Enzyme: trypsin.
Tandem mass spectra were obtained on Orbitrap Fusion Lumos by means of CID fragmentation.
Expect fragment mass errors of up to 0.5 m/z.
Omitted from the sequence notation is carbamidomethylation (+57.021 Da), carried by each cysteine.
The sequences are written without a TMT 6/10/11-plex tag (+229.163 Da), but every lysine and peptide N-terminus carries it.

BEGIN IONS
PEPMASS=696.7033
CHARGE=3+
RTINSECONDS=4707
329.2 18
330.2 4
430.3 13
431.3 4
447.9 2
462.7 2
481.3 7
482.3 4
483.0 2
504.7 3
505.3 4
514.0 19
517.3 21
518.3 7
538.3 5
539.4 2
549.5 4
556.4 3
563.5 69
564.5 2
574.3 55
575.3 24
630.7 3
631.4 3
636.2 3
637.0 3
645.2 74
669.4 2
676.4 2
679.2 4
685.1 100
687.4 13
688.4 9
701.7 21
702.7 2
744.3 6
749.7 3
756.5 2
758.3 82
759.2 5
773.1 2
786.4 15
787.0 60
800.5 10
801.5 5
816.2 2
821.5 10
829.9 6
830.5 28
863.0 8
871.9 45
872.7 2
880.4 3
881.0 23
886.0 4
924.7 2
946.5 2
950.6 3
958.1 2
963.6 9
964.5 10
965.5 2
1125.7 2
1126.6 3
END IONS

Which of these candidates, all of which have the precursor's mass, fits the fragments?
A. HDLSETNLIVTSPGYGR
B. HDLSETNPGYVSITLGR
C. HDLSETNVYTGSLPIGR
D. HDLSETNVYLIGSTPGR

D
b and y ions matched to peaks: 5 for A, 6 for B, 8 for C and 17 for D.

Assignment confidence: near certain, 99%
Peak labels: 329.2 is y3 | 430.3 is y4 | 431.3 is y4+i | 514.0 is b7^2 | 517.3 is y5 | 518.3 is y5+i | 556.4 is y6-H2O | 563.5 is b8^2 | 574.3 is y6 | 575.3 is y6+i | 645.2 is b9^2 | 669.4 is y7-H2O | 687.4 is y7 | 701.7 is b10^2 | 758.3 is b11^2 | 786.4 is b12^2 | 800.5 is y8 | 801.5 is y8+i | 829.9 is b13^2 | 880.4 is b14^2 | 963.6 is y9 | 1125.7 is b8